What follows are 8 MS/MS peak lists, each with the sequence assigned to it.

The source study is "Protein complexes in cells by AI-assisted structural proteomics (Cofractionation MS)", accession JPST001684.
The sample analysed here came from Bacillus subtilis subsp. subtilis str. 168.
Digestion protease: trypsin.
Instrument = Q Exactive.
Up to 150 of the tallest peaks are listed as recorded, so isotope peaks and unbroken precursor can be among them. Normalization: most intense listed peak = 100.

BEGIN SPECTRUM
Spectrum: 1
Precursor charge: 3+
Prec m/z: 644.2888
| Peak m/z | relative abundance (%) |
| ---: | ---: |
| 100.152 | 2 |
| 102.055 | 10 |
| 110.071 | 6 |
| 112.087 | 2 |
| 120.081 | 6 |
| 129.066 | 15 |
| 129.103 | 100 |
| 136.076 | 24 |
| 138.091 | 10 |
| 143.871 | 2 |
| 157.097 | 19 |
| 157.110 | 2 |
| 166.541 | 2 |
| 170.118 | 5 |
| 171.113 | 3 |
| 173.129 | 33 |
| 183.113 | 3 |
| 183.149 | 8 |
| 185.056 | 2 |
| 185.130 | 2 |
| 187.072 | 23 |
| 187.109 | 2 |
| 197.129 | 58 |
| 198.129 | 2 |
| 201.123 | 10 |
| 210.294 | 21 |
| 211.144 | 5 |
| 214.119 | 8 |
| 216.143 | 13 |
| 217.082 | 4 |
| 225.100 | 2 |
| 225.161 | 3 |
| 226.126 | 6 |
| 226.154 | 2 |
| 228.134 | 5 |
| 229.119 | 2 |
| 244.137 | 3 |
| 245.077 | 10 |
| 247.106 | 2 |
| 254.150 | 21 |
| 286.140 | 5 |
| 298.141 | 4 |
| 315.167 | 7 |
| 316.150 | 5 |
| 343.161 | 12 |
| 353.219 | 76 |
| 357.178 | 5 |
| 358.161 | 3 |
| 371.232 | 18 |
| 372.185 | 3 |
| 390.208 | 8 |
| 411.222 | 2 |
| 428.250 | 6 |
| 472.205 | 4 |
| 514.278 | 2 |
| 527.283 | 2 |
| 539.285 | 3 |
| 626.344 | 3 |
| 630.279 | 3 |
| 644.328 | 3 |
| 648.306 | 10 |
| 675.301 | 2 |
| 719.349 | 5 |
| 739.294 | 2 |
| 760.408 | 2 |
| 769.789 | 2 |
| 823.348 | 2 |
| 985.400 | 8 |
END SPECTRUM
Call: SLDELNPIYM[Oxidation]M[Oxidation]SDSGAR
Reliability: very likely, 90%
Cleavages seen: 5 of 16 | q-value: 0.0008 | From protein: DNA-directed RNA polymerase subunit beta' (rpoC, P37871) | Organism: Bacillus subtilis
Peak assignments: 173.129: a2, 136.076: immonium Y, 201.123: b2, 102.055: immonium E, 390.208: y4, 985.400: y9-64, 316.150: b3, 298.141: b3-18, 183.113: b2-18, 630.279: y11^2, 739.294: y7, 675.301: y7-64, 112.087: immonium R-17

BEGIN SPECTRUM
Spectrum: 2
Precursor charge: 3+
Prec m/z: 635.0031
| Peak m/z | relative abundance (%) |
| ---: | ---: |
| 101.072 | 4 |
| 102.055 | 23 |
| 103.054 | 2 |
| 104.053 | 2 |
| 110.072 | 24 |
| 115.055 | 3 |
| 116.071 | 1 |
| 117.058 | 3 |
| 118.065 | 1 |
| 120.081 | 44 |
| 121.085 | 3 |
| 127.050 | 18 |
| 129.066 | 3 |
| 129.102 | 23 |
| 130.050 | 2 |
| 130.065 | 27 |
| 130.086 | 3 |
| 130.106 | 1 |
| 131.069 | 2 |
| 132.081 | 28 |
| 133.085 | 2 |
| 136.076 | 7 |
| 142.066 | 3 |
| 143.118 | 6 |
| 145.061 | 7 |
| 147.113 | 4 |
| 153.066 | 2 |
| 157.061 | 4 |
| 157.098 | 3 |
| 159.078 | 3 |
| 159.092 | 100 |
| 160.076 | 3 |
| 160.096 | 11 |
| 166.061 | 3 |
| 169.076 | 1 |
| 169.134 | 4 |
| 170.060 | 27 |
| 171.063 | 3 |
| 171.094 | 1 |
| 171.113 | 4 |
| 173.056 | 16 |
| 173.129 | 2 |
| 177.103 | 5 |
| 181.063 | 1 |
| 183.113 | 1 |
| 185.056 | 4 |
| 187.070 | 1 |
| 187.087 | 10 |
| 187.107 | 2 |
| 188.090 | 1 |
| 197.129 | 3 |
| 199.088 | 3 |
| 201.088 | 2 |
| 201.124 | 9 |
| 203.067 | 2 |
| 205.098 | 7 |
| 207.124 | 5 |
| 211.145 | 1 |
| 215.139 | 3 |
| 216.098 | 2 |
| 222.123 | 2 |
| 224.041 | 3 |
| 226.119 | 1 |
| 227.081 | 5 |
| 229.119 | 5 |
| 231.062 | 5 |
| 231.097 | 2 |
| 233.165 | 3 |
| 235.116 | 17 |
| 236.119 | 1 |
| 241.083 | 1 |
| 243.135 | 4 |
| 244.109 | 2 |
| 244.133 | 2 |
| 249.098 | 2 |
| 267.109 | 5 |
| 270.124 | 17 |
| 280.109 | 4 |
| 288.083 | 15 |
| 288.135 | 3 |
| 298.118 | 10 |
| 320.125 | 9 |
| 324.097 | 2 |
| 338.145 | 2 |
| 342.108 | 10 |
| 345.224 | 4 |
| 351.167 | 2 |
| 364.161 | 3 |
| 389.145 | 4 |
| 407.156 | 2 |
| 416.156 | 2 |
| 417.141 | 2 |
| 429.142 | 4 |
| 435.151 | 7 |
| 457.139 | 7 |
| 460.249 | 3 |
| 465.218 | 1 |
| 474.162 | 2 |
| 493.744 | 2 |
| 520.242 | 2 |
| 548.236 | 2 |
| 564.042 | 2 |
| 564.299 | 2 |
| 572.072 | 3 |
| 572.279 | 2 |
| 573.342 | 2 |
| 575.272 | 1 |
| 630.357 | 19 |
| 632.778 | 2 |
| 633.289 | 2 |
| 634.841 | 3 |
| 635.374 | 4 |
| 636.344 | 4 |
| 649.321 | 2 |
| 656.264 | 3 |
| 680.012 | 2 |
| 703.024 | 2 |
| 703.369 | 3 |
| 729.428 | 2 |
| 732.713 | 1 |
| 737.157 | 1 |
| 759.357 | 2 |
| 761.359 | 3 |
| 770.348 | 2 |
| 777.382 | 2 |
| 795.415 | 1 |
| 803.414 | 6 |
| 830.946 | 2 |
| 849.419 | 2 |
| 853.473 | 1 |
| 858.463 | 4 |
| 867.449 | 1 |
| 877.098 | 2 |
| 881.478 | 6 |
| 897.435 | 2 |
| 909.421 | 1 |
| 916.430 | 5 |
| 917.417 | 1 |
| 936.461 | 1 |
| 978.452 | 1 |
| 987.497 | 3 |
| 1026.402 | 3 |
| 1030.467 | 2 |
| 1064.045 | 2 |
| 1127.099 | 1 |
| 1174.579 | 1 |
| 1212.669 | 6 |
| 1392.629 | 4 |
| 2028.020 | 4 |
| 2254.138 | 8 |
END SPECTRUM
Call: AVTM[Oxidation]RDLIEEVGLDAVR
Reliability: very likely, 90%
Cleavages seen: 9 of 16 | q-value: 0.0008 | From protein: Arginine--tRNA ligase (argS, P46906) | Organism: Bacillus subtilis
Peak assignments: 102.055: immonium E, 630.357: y6, 803.414: b7, 143.118: a2, 345.224: y3, 171.113: b2, 858.463: y8, 987.497: y9, 460.249: y4, 729.428: y7, 104.053: immonium M, 573.342: y5, 1174.579: b10

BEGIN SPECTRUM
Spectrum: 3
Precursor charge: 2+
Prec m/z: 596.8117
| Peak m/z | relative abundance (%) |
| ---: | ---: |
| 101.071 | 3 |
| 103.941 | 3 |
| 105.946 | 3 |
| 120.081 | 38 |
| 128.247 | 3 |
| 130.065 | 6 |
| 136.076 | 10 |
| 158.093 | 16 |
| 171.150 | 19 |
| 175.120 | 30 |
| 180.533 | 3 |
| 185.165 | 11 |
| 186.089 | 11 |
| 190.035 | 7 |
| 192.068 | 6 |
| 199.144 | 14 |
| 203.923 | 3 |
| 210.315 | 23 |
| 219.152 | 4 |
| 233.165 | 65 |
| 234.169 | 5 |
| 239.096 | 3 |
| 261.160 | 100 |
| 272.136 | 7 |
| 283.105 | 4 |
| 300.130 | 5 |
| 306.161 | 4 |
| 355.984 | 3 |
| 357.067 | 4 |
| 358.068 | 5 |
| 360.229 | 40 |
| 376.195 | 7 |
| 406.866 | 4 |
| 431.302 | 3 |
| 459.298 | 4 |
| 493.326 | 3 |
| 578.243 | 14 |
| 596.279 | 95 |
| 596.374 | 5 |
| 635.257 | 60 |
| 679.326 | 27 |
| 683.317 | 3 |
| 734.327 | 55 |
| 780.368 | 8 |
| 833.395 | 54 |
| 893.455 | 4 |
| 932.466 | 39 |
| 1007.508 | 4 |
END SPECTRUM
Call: LFVVVGC[+71.0371]GGDR
Reliability: very likely, 90%
From protein: UDP-N-acetylmuramoyl-L-alanyl-D-glutamate--2,6-diaminopimelate ligase (murE, Q03523) | Organism: Bacillus subtilis
Peak assignments: 261.160: b2, 233.165: a2, 635.257: y6, 734.327: y7, 833.395: y8, 360.229: b3, 932.466: y9, 120.081: immonium F, 175.120: y1, 171.150: int VV-28, 158.093: y1-17, 199.144: int VV, 272.136: y2-18, 234.169: a2 13C, 459.298: b4, 431.302: a4

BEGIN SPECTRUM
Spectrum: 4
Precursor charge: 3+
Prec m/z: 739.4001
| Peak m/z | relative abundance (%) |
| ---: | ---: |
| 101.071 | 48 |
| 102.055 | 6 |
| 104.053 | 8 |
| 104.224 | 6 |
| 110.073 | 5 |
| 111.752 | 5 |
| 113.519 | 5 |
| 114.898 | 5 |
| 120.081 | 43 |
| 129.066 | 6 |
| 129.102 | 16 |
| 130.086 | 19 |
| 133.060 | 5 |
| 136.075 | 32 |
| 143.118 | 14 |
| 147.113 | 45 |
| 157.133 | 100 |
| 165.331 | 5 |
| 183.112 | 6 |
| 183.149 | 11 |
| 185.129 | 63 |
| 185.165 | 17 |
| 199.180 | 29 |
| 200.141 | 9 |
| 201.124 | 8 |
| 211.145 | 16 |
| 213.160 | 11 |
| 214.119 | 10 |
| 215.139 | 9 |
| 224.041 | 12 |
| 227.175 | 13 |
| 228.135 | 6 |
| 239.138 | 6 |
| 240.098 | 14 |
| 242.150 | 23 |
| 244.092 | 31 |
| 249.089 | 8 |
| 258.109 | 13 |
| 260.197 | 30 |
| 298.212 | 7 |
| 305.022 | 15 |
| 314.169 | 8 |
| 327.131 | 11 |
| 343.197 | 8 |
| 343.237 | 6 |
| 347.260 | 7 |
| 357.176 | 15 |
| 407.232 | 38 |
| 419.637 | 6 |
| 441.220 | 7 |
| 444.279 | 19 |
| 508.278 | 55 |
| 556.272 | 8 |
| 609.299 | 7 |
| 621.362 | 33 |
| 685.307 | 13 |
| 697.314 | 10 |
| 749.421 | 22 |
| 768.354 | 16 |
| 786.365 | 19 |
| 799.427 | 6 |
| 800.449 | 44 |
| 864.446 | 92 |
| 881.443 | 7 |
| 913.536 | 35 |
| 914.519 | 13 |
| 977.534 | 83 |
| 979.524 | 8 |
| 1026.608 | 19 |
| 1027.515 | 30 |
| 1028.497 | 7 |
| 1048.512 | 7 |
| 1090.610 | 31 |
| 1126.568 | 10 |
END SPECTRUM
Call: AIEQNETLQVLLDQLTM[Oxidation]LK
Reliability: near certain, 99%
Cleavages seen: 15 of 18 | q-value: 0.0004 | From protein: Rifampicin phosphotransferase (rph, O34309) | Organism: Bacillus subtilis
Peak assignments: 157.133: a2, 864.446: y7, 977.534: y8, 185.129: b2, 508.278: y4, 101.071: immonium Q, 147.113: y1, 800.449: y7-64, 407.232: y3, 913.536: y8-64, 621.362: y5, 1090.610: y9, 244.092: int NE, 260.197: y2, 1027.515: b9, 199.180: int LL-28, 242.150: int LQ, 749.421: y6, 130.086: y1-17, 786.365: b7, 444.279: y4-64, 185.165: int VL-28, 129.102: y1-18, 768.354: b7-18, 357.176: int LDQ, 240.098: int EQ-18, 258.109: int EQ, 227.175: int LL, 685.307: b6, 213.160: int VL, 1126.568: b10, 215.139: int TL, 200.141: int QV-28, 104.053: immonium M, 556.272: b5, 314.169: b3, 249.089: int TM[Oxidation], 343.197: int TLQ, 881.443: b8-18, 228.135: int QV, 102.055: immonium E

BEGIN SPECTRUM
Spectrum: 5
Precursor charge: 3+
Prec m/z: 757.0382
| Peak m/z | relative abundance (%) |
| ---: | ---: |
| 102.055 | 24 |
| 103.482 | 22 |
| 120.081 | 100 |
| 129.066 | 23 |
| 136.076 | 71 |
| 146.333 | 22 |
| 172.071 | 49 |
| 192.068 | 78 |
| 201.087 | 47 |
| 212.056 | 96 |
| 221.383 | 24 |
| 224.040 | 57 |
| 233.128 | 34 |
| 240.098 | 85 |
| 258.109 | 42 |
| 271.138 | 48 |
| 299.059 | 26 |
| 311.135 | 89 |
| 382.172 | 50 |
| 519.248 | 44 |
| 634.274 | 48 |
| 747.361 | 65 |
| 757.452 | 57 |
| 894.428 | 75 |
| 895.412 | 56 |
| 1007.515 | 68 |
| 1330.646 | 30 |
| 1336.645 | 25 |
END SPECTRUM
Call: EQAAELPYTGTTLFIDDQTR
Reliability: very likely, 90%
Cleavages seen: 6 of 19 | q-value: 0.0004 | From protein: Surfactin synthase subunit 3 (srfAC, Q08787) | Organism: Bacillus subtilis
Peak assignments: 120.081: immonium F, 311.135: b3-18, 240.098: b2-18, 894.428: y7, 136.076: immonium Y, 1007.515: y8, 747.361: y6, 382.172: b4-18, 634.274: y5, 271.138: int QAA, 201.087: int AE, 519.248: y4, 258.109: b2, 102.055: a1

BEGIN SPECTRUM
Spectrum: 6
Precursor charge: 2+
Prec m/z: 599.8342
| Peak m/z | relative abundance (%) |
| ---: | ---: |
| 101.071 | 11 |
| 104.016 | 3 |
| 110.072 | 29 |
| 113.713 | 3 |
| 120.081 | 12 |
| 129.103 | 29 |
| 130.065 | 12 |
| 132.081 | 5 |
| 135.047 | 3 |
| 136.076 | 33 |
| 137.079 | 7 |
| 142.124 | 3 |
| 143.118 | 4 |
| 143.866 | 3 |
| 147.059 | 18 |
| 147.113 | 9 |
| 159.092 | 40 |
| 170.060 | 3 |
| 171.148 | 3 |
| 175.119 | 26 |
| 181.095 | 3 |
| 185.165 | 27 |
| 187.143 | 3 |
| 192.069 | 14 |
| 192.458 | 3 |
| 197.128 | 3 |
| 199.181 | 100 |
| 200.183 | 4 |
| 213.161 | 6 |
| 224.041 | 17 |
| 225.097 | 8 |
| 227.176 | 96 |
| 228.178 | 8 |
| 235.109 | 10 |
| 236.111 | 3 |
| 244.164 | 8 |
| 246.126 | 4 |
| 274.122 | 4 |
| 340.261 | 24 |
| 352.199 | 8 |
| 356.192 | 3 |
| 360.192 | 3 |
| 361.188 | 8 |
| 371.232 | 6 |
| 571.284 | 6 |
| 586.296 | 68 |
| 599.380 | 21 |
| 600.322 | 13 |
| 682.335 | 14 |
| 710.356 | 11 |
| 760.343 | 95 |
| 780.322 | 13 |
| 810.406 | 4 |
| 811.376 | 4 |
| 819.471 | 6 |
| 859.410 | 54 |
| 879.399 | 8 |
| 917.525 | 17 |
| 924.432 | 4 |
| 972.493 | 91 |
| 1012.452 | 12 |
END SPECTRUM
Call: IILVC[+71.0371]PQGER
Reliability: very likely, 90%
From protein: tRNA (guanine-N(1)-)-methyltransferase (trmD, O31741) | Organism: Bacillus subtilis
Peak assignments: 199.181: a2, 227.176: b2, 760.343: y6, 972.493: y8, 586.296: y5, 859.410: y7, 185.165: int LV-28, 175.119: y1, 340.261: b3, 101.071: immonium Q, 228.178: b2 13C, 213.161: int LV, 246.126: int VC[+71.0371]-28, 274.122: int VC[+71.0371], 200.183: a2 13C

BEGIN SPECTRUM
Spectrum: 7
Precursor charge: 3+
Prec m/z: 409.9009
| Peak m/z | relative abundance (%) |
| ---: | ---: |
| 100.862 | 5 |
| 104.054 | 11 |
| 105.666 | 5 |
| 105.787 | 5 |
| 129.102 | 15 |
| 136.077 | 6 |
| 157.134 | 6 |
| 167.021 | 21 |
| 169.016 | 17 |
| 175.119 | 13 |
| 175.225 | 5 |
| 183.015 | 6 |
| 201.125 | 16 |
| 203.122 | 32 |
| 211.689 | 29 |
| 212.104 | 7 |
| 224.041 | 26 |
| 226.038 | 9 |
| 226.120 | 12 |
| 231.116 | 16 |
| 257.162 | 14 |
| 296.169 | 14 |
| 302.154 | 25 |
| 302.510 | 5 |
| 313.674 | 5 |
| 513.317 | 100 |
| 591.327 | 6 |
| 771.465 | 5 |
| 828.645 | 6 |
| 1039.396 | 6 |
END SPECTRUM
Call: MVALQTAPQIR
Reliability: very likely, 90%
Cleavages seen: 4 of 10 | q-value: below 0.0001 | From protein: Uncharacterized protein YceH (yceH, O34833) | Organism: Bacillus subtilis
Peak assignments: 513.317: y4, 203.122: a2, 302.154: b3, 231.116: b2, 257.162: y4^2, 175.119: y1, 226.120: int PQ, 104.054: immonium M

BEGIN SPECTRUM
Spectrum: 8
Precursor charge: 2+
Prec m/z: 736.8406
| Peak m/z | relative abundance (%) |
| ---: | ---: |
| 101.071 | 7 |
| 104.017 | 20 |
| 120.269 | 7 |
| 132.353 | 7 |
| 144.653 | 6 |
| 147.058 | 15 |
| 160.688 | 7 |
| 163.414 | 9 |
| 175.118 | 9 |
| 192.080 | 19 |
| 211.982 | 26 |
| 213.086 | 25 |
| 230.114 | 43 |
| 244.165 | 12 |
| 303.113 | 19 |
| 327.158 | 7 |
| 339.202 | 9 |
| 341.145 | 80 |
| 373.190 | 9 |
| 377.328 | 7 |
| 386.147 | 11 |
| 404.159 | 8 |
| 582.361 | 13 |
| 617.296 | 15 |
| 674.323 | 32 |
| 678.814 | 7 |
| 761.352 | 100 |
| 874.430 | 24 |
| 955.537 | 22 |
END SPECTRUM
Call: [Gln->pyro-Glu]-QFPDQLSGGEQQR
Reliability: very likely, 90%
Cleavages seen: 5 of 12 | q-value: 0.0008 | From protein: Cell division ATP-binding protein FtsE (ftsE, O34814) | Organism: Bacillus subtilis
Peak assignments: 761.352: y7, 341.145: int PDQ, 674.323: y6, 874.430: y8, 617.296: y5, 175.118: y1, 101.071: immonium Q